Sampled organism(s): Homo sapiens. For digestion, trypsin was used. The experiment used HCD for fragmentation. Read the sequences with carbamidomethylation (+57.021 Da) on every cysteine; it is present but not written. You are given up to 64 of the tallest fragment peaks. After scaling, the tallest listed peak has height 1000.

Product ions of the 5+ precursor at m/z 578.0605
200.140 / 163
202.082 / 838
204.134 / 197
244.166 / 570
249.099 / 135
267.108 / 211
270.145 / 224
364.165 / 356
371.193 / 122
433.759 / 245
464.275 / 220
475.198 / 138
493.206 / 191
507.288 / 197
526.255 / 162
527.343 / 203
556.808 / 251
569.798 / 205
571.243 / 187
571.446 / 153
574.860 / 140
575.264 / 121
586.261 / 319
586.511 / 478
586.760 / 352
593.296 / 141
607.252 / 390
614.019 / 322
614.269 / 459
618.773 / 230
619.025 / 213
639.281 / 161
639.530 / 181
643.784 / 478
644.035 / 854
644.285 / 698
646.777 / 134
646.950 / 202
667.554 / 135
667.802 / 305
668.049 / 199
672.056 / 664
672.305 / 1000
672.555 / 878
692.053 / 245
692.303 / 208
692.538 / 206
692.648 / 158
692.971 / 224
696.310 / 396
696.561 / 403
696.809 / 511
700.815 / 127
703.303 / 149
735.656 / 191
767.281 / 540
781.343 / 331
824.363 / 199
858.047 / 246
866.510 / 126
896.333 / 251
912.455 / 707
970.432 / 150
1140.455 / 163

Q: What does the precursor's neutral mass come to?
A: (m/z − 1.00728) × 5 = 2885.266 Da.

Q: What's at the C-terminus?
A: Lysine, symbol K.

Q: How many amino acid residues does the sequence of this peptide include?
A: The peptide has 23 residues.

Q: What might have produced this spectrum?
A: SNLTEHEHFHTREKPFECNECGK [99%]

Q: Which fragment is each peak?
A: 202.082 = b2; 767.281 = y6; 607.252 = y5; 364.165 = y3; 781.343 = y18+++; 896.333 = y7; 858.047 = y20+++; 646.950 = y15+++; 824.363 = y19+++; 204.134 = y2; 493.206 = y4; 735.656 = y17+++; 1140.455 = y9; 692.648 = y16+++; 475.198 = y4-H2O